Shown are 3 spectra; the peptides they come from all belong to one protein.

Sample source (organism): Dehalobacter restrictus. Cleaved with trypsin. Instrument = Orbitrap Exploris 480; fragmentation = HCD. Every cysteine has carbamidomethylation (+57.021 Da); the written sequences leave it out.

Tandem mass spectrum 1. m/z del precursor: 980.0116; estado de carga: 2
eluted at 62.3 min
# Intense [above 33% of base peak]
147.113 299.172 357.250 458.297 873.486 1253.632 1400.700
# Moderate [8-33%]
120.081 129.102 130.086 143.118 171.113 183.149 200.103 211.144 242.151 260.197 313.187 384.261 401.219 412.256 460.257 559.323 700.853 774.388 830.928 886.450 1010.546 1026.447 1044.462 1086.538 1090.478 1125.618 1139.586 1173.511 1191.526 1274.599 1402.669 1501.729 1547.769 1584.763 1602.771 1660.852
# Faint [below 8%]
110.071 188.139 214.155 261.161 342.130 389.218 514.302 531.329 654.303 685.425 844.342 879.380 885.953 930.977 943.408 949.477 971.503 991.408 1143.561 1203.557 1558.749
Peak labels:
y1: 147.11
y2: 260.20
y3: 357.25
y4: 458.30
y6: 685.43
y8: 873.49
y9: 1010.55
y10: 1139.59
y11: 1253.63
y12: 1400.70
y12++: 700.85
y13: 1547.77
y13++: 774.39
y14: 1660.85
y14++: 830.93
b2: 171.11
b3: 299.17
b4: 412.26
b5: 559.32
b8: 949.48
b9: 1086.54
b10: 1143.56
b11: 1274.60
b12: 1402.67
b13: 1501.73
b14: 1602.77
y1-H2O: 129.10
y1-NH3: 130.09
y15-H2O++: 885.95
y15-NH3++: 886.45
b14-H2O: 1584.76
a2: 143.12
a4: 384.26
a5: 531.33
precursor-NH3++: 971.50
internal-PI-CO: 183.15
internal-AQ: 200.10
internal-PI: 211.14
internal-QL-CO: 214.16
internal-QL: 242.15
internal-LF: 261.16
internal-AQL: 313.19
internal-QLF: 389.22
internal-AQLF: 460.26
immonium H: 110.07
immonium F: 120.08
Match: VAQLFFNEHGMQVTPIK, probability 99%

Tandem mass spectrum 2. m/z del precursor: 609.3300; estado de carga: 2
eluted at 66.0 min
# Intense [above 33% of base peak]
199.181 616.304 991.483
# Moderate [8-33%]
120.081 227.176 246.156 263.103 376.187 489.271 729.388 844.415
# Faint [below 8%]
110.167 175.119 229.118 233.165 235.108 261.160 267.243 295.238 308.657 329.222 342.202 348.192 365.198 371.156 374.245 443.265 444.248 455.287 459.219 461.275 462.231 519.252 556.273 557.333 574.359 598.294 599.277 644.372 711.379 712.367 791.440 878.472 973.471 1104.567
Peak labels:
y1: 175.12
y2: 246.16
y4: 462.23
y5: 519.25
y6: 616.30
y6++: 308.66
y7: 729.39
y7++: 365.20
y8: 844.42
y9: 991.48
y10: 1104.57
b2: 227.18
b3: 374.25
b4: 489.27
y6-H2O: 598.29
y6-NH3: 599.28
y7-H2O: 711.38
y7-NH3: 712.37
y9-H2O: 973.47
a2: 199.18
a4: 461.28
internal-DL: 229.12
internal-LF-CO: 233.17
internal-FD-CO: 235.11
internal-LF: 261.16
internal-FD: 263.10
internal-PGSE: 371.16
internal-LFD: 376.19
immonium F: 120.08
Match: LLFDLPGSEAR, probability 99%

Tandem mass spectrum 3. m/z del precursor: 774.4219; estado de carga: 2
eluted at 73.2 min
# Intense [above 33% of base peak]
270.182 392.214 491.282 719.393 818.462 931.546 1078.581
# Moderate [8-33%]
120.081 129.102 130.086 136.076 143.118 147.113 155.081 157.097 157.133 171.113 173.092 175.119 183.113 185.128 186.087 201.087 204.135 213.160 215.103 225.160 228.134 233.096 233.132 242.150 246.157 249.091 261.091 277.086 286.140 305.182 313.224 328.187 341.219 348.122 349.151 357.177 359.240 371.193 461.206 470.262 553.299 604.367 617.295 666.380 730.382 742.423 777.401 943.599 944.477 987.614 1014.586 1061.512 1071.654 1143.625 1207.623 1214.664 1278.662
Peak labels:
y1: 147.11
y2: 204.14
y3: 305.18
y4: 392.21
y5: 491.28
y6: 604.37
y7: 719.39
y8: 818.46
y9: 931.55
y10: 1078.58
y11: 1207.62
y12: 1278.66
b2: 157.10
b3: 270.18
b4: 341.22
b5: 470.26
b6: 617.30
b7: 730.38
b9: 944.48
y1-NH3: 130.09
y10-CH4SO: 1014.59
y11-CH4SO: 1143.63
y12-CH4SO: 1214.66
b6-CH4SO: 553.30
b7-CH4SO: 666.38
a2: 129.10
a4: 313.22
precursor-CH4SO++: 742.42
internal-GL-CO: 143.12
internal-LA-CO: 157.13
internal-GL: 171.11
internal-AE-CO: 173.09
internal-LA: 185.13
internal-AE: 201.09
internal-IV: 213.16
internal-VD: 215.10
internal-GLA: 242.15
internal-EM[+15.9949]-CO: 249.09
internal-EM[+15.9949]: 277.09
internal-IVD: 328.19
internal-AEM[+15.9949]: 348.12
internal-GLAE: 371.19
internal-LAEM[+15.9949]: 461.21
Match: VGLAEM[+15.9949]IVDIVSTGK, probability 99%

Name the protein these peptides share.
ATP phosphoribosyltransferase (hisG, A0A857DLY6).

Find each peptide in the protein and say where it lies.
LLFDLPGSEAR (40-50), VAQLFFNEHGMQVTPIK (133-149), VGLAEMIVDIVSTGK (160-174).

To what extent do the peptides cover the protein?
Of the 220 residues in the protein, the peptides cover 43, or 20%.